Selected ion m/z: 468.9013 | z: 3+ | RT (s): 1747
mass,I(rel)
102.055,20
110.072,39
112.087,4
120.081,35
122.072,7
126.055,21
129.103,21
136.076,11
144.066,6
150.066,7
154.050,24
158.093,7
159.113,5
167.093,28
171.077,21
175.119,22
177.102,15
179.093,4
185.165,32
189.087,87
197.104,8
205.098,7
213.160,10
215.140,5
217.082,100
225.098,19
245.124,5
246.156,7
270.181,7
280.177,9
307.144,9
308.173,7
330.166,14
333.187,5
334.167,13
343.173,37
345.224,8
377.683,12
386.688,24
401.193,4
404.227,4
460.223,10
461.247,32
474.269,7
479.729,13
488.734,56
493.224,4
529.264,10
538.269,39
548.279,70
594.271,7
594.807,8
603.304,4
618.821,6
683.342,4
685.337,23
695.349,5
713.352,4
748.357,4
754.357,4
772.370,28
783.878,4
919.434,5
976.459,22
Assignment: SEIVGFSHSGAASR
Confidence: 99%
Elemental formula: C59H93N19O21 | Error: +1.9 ppm | Intensity explained: 77% | Backbone bonds with an ion: 11 of 13 | Precursor neutral mass: 1403.682 Da
Interpreted peaks:
- 102.055: imm. E
- 110.072: imm. H
- 112.087: imm. R-17
- 120.081: imm. F
- 158.093: y1-17
- 175.119: y1
- 177.102: int GF-28
- 185.165: int IV-28
- 189.087: a2
- 197.104: int SH-28
- 205.098: int GF
- 213.160: int IV
- 217.082: b2
- 225.098: int SH
- 245.124: y2-17
- 270.181: int IVG
- 330.166: b3
- 333.187: y3
- 334.167: y7-18^2
- 343.173: y7^2
- 377.683: y8-18^2
- 386.688: y8^2
- 404.227: y4
- 460.223: y9^2
- 461.247: y5
- 479.729: y10-18^2
- 488.734: y10^2
- 529.264: y11-18^2
- 538.269: y11^2
- 548.279: y6
- 594.807: y12^2
- 685.337: y7
- 754.357: y8-18
- 772.370: y8
- 919.434: y9
- 976.459: y10

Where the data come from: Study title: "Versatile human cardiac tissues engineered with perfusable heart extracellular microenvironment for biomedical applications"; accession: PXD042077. The sample material stems from Sus scrofa domesticus. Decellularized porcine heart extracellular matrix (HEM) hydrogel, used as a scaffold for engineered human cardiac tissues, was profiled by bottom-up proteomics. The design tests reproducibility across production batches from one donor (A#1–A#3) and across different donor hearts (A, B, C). Experimental condition: material: decellularized heart extracellular matrix hydrogel. The peptides come from proteins digested with trypsin. Fragmentation by HCD; spectra measured on Q Exactive HF.